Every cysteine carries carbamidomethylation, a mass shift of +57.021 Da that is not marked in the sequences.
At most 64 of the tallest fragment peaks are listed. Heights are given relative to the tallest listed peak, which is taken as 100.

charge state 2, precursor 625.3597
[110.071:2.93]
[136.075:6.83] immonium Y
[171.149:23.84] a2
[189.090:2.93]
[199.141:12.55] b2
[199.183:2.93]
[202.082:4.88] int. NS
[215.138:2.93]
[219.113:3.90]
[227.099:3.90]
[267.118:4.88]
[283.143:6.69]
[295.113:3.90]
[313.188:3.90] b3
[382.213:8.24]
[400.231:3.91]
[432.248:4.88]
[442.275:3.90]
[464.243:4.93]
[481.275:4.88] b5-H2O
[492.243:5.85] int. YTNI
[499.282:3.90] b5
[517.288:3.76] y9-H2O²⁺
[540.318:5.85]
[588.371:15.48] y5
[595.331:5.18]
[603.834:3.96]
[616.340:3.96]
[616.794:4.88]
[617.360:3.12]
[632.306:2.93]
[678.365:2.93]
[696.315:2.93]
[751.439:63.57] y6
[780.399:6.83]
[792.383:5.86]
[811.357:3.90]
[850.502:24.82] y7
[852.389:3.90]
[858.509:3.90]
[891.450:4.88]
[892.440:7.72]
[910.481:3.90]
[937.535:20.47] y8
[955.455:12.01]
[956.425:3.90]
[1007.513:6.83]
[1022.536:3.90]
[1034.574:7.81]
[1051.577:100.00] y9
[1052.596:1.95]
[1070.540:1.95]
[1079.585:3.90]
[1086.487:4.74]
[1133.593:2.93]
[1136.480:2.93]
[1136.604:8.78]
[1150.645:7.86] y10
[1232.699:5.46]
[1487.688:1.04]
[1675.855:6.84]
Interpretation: VVNSVYTNILK - 0.99
Molecular formula: C57H96N14O17; Explained intensity: 59%; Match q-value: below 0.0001

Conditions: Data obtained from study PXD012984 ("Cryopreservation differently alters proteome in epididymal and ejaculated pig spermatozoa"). This sample is of Sus scrofa domesticus origin. The sample: material: spermatozoa. Digestion enzyme: trypsin. Data were collected on TripleTOF 5600.